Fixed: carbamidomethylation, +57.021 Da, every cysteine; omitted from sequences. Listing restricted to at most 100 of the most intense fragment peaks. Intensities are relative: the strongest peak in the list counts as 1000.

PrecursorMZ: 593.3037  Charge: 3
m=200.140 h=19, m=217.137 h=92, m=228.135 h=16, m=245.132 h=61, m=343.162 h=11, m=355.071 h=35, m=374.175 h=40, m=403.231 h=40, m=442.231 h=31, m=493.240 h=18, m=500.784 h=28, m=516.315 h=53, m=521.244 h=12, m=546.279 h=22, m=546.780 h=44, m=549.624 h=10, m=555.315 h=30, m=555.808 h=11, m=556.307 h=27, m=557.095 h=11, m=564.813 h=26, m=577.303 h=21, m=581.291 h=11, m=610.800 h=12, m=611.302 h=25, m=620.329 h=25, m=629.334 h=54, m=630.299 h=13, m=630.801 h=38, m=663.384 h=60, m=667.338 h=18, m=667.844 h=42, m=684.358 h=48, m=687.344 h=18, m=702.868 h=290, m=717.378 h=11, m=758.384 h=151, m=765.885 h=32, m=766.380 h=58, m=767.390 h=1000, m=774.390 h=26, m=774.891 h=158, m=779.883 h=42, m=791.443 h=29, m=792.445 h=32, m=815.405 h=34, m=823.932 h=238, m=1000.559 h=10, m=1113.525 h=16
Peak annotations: 1000.559 is y9, 500.784 is y9++, 564.813 is y10++, 629.334 is y11++, 702.868 is y12++, 767.390 is y13++, 823.932 is y14++, 549.624 is y14+++, 245.132 is b2, 374.175 is b3, 521.244 is b4, 555.808 is y10-H2O++, 620.329 is y11-H2O++, 758.384 is y13-H2O++, 217.137 is a2
Candidate sequences:
* MLEFEQGFNHLATLK [90%]
Mods: none
Precursor mass error: +1.3 ppm
Intensity explained: 65%
Bond coverage: 6 of 14
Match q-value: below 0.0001

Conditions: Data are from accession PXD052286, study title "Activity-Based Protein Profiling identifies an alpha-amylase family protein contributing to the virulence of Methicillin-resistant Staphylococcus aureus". Source species: Staphylococcus aureus. Live cells labelled with biotinylated probes (2 µM) or DMSO, lysed in RIPA, streptavidin enrichment, on-bead trypsin digestion, C18 cleanup; nanoLC C18 60 min gradient, Orbitrap Exploris 480 DDA Top20; Proteome Discoverer 2.5. Recorded for this sample: strain: USA300 JE2; material: cells; medium: tryptic soy agar with 100 mM MgCl2; time: 24 h growth; extract: streptavidin enrichment of probe-labelled proteins. Proteolysis was carried out with trypsin. Fragmented by CID.